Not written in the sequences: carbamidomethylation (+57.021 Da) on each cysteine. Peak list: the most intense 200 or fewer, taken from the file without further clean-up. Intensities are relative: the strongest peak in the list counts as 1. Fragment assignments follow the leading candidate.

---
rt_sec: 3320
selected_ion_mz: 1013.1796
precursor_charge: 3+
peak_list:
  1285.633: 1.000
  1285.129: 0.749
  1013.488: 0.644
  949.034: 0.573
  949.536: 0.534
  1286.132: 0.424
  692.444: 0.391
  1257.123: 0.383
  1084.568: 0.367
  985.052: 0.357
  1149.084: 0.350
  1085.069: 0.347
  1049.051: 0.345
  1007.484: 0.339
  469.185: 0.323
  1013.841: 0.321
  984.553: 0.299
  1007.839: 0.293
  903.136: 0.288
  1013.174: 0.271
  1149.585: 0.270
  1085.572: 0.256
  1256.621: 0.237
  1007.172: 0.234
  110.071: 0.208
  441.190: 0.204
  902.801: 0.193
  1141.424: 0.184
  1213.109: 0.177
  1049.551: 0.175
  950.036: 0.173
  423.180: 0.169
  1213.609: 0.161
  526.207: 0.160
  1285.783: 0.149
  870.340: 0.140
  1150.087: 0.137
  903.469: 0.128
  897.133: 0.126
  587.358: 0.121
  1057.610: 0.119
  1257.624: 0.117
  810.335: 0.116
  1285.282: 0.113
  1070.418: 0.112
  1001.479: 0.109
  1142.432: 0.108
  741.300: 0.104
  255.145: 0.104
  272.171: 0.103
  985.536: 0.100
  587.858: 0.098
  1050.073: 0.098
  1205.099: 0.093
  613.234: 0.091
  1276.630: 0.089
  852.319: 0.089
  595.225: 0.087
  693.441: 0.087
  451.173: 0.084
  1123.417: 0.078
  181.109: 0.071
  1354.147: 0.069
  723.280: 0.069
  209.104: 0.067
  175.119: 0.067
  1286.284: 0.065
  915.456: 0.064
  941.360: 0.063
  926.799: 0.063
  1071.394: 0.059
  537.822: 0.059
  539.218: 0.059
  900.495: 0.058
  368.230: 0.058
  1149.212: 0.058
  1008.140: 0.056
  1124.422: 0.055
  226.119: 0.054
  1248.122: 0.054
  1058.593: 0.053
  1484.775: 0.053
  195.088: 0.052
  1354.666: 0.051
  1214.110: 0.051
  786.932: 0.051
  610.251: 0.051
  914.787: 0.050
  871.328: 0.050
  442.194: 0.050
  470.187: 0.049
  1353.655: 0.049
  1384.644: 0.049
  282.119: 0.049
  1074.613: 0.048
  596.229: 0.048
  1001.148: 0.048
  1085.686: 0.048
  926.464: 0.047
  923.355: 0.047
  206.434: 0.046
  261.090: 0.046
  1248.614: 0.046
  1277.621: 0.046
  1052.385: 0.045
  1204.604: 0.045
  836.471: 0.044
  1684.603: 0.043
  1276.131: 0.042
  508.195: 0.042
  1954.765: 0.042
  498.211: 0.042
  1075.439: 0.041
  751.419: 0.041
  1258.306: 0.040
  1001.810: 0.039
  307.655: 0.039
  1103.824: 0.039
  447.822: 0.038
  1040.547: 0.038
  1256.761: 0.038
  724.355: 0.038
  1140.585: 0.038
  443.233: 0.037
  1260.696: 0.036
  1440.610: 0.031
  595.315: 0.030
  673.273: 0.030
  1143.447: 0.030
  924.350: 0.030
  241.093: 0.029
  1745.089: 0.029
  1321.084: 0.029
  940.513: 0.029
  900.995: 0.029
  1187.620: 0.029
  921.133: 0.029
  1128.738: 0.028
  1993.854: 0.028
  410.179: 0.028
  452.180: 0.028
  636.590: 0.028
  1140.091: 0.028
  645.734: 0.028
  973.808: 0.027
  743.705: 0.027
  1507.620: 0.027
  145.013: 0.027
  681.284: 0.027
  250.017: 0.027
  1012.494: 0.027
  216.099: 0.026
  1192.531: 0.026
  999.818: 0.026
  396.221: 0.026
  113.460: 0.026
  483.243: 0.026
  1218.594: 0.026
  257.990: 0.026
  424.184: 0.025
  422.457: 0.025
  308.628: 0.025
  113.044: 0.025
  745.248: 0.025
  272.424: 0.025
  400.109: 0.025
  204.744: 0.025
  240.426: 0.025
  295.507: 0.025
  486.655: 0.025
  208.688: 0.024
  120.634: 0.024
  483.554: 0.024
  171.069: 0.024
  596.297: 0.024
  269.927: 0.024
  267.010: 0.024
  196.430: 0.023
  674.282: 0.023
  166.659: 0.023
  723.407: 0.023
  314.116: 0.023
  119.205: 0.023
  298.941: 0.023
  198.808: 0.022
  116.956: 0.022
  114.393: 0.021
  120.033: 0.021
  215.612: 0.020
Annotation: 175.12 = y1 | 272.17 = y2 | 692.44 = y6 | 537.82 = y9++ | 587.36 = y10++ | 751.42 = y14++ | 836.47 = y16++ | 900.50 = y18++ | 949.03 = y19++ | 984.55 = y20++ | 902.80 = y27+++ | 261.09 = b2 | 469.19 = b4 | 526.21 = b5 | 613.23 = b6 | 741.30 = b7 | 870.34 = b8 | 1070.42 = b10 | 255.15 = y2-NH3 | 368.23 = y3-NH3 | 1057.61 = y9-NH3 | 940.51 = y19-NH3++ | 1040.55 = y21-NH3++ | 1140.09 = y23-H2O++ | 314.12 = b3-H2O | 451.17 = b4-H2O | 508.20 = b5-H2O | 595.23 = b6-H2O | 723.28 = b7-H2O | 852.32 = b8-H2O | 923.36 = b9-H2O | 441.19 = a4 | 498.21 = a5 | 1007.17 = precursor-H2O+++ | 1007.48 = precursor-NH3+++ | 1013.17 = precursor+++ | 181.11 = internal AH-CO | 195.09 = internal HG | 209.10 = internal AH | 216.10 = internal SQ | 226.12 = internal APG | 282.12 = internal HGS | 396.22 = internal PGAVA | 410.18 = internal HGSQ | 110.07 = H immonium | 442.19 = a4 iso1 | 452.18 = b4-H2O iso1 | 470.19 = b4 iso1 | 587.86 = y10++ iso1 | 596.23 = b6-H2O iso1 | 693.44 = y6 iso1 | 901.00 = y18++ iso1 | 903.14 = y27+++ iso1 | 903.47 = y27+++ iso2 | 949.54 = y19++ iso1 | 950.04 = y19++ iso2 | 985.05 = y20++ iso1 | 1140.59 = y23-H2O++ iso1
Likeliest peptide: EMAHGSQEAEAPGAVAGAAEVPREPPILPR
Confidence: 0.99
Modifications: none
Elemental formula: C130H209N39O43S
Calculated mass: 3036.5087 Da
Mass error: +2.7 ppm
Intensity explained: 38%
Backbone bonds with an ion: 17 of 29
Protein's organism: Homo sapiens
Observed mass: 3036.517 Da
Stretches of unproven order: E1-M2, A9-E10, G13-A14, V15-A16, G17-E20, P22-E24, P25-L28

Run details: Sample species: Homo sapiens. Sample conditions: clinical group: histologically normal; time: adult; material: ovary; extract: basic reversed-phase peptide fractionation; method: basic reversed-phase fractionation, LTQ Orbitrap Elite; fraction: 03. Peptides were produced with trypsin as the protease. Fragmentation method: HCD.